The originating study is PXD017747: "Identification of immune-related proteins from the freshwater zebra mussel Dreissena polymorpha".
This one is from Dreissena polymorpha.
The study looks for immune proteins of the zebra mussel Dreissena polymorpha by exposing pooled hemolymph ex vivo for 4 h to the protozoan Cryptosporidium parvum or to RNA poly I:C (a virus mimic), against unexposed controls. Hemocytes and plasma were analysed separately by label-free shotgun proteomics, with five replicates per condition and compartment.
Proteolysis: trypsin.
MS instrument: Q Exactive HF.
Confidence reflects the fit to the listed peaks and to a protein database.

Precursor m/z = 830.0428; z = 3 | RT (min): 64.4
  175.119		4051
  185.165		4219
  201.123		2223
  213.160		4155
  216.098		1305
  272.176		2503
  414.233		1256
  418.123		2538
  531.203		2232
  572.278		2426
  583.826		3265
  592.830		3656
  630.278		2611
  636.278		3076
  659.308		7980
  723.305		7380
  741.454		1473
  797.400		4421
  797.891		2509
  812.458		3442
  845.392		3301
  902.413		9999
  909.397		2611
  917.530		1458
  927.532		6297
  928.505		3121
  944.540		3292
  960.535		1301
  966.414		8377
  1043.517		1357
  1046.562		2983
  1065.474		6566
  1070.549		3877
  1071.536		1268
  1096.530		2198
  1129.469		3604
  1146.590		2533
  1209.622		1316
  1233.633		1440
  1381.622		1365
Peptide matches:
1. LVNSPC[Carbamidomethyl]C[Carbamidomethyl]IVTSQYGWSANM[Oxidation]ER (prob. 90%)
PTMs: carbamidomethylation on C6, carbamidomethylation on C7 and oxidation on M19; Monoisotopic mass: 2487.0981 Da; Precursor error: +3.4 ppm; Intensity explained: 59%; Bonds covered: 9 of 20; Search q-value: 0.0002; Source protein: Histidine kinase/HSP90-like ATPase domain-containing protein (DPMN_094843, A0A9D4L5F0); Residues: 582-602; Organism: Dreissena polymorpha
What each peak is:
  175.119		4051 (y(1))
  185.165		4219 (a(2))
  201.123		2223 (unknown)
  213.160		4155 (b(2))
  216.098		1305 (unknown)
  272.176		2503 (unknown)
  414.233		1256 (b(4))
  418.123		2538 (int(PC[Carbamidomethyl]C[Carbamidomethyl]))
  531.203		2232 (int(PC[Carbamidomethyl]C[Carbamidomethyl]I))
  572.278		2426 (y(5)-CH4SO)
  583.826		3265 (unknown)
  592.830		3656 (unknown)
  630.278		2611 (int(PC[Carbamidomethyl]C[Carbamidomethyl]IV))
  636.278		3076 (y(5))
  659.308		7980 (y(6)-CH4SO)
  723.305		7380 (y(6))
  741.454		1473 (unknown)
  797.400		4421 (unknown)
  797.891		2509 (unknown)
  812.458		3442 (unknown)
  845.392		3301 (y(7)-CH4SO)
  902.413		9999 (y(8)-CH4SO)
  909.397		2611 (y(7))
  917.530		1458 (unknown)
  927.532		6297 (unknown)
  928.505		3121 (unknown)
  944.540		3292 (unknown)
  960.535		1301 (unknown)
  966.414		8377 (y(8))
  1043.517		1357 (b(9))
  1046.562		2983 (unknown)
  1065.474		6566 (y(9)-CH4SO)
  1070.549		3877 (unknown)
  1071.536		1268 (unknown)
  1096.530		2198 (unknown)
  1129.469		3604 (y(9))
  1146.590		2533 (unknown)
  1209.622		1316 (unknown)
  1233.633		1440 (unknown)
  1381.622		1365 (y(12)-CH4SO)